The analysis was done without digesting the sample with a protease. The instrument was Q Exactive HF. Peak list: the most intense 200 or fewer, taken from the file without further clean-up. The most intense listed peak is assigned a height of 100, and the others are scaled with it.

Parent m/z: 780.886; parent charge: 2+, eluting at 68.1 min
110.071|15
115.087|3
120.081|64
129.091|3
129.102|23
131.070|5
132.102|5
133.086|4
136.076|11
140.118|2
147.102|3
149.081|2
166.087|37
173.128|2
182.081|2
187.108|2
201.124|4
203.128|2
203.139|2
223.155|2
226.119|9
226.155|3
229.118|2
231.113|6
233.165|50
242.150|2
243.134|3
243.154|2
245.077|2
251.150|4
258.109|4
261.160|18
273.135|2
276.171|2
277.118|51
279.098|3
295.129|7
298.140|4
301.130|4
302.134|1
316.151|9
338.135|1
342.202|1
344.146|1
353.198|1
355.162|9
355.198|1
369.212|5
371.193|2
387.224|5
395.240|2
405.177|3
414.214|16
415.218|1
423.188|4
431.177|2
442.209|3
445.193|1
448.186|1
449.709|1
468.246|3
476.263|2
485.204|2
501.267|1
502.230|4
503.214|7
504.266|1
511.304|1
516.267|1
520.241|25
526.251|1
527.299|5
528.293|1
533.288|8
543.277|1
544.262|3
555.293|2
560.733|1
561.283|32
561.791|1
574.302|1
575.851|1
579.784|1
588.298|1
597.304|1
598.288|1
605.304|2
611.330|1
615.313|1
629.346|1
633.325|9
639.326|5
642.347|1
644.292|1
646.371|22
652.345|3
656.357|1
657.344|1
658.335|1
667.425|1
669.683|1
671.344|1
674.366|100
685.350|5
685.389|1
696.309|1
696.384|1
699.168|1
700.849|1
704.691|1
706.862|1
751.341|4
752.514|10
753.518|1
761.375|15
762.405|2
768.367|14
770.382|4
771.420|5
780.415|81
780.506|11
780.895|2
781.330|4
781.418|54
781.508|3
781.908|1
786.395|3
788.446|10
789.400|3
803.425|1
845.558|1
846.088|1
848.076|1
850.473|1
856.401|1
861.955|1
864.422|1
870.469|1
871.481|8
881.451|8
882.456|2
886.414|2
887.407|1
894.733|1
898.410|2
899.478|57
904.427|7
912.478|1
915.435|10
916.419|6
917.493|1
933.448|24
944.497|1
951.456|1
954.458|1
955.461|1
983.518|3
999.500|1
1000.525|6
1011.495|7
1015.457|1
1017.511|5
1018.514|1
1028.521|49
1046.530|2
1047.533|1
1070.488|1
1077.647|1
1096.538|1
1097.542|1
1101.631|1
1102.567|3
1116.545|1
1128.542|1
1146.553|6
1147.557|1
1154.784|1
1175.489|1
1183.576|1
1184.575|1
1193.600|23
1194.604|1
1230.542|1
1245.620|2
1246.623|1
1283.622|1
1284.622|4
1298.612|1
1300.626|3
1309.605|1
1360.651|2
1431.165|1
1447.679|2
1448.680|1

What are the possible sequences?
  LSDVELDDLGKDEL (confidence 99%)

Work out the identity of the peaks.
y6 674.366, y5 561.283, b3 316.151, y8 904.427, y10 1146.553, y9 1017.511, y1 132.102, b2 201.124, b3-H2O 298.140, b5 544.262, y7 789.400, b12 1300.626, y2-H2O 243.134, y13 1447.679, a2 173.128, y12 1360.651, y8-H2O 886.414, y11 1245.620, SDVE internal 431.177, DVE internal 344.146, y4 504.266, VEL internal 342.202, b5-H2O 526.251, a5 516.267, y5-H2O 543.277, b6 657.344, SDV internal 302.134, y10-H2O 1128.542, y6-H2O 656.357, y9-H2O 999.500, y10 isotope 1147.557, y9 isotope 1018.514, y11 isotope 1246.623, y13 isotope 1448.680

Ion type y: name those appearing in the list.
y1, y4, y5, y6, y7, y8, y9, y10, y11, y12 and y13.

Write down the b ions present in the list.
b2, b3, b5, b6 and b12.

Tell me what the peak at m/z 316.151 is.
The ion at m/z 316.151 is b3, corresponding to the first 3 residues (LSD), charge 1+.

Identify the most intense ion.
The peak at m/z 674.366 belongs to y6, i.e. the last 6 residues (LGKDEL), charge 1+.